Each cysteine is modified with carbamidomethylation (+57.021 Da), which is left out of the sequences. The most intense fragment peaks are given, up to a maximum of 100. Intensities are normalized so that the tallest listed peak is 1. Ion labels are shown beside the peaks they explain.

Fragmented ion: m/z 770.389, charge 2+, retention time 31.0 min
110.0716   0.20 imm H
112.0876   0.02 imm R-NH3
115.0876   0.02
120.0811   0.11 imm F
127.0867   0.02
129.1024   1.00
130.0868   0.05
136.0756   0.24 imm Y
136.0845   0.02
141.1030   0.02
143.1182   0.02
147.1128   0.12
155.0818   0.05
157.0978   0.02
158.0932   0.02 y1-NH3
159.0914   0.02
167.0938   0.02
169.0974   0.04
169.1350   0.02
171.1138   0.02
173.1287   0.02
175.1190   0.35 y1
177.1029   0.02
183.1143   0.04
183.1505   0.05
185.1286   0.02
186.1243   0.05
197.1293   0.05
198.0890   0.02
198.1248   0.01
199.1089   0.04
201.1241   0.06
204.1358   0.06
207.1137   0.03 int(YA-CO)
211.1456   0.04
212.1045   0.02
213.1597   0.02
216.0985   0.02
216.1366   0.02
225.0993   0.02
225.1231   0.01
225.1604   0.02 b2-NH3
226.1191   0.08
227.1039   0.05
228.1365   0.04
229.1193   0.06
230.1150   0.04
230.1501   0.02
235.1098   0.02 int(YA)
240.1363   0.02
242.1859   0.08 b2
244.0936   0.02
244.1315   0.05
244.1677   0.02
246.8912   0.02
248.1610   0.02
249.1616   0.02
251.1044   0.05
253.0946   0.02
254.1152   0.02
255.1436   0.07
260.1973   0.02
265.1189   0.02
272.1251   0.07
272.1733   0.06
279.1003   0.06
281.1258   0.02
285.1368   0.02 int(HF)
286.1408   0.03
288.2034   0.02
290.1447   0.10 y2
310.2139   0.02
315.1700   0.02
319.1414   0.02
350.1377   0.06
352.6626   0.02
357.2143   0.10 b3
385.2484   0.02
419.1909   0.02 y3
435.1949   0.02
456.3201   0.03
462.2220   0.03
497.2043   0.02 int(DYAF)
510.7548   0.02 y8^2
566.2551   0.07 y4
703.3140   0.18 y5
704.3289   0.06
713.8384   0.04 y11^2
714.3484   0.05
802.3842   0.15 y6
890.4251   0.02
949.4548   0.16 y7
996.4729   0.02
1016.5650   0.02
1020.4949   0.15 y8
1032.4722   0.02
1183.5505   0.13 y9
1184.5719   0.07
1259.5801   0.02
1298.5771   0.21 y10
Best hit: LKDYAFVHFEDR (prob. 90%)
Formula: C72H102N18O20; Cleavages seen: 11 of 11; Protein's organism: Homo sapiens; Residues whose order the peaks leave open: none

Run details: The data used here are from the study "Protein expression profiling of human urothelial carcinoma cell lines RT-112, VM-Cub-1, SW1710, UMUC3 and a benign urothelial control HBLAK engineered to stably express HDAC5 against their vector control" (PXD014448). This one is from Homo sapiens. Experimental condition: strain: UM-UC-3; material: cultured cells; genotype: HDAC5 overexpression (lentiviral); health: urothelial carcinoma; medium: DMEM GlutaMAX with 10% fetal calf serum. Enzymatic digestion was performed using trypsin. Which instrument and fragmentation? Q Exactive and HCD.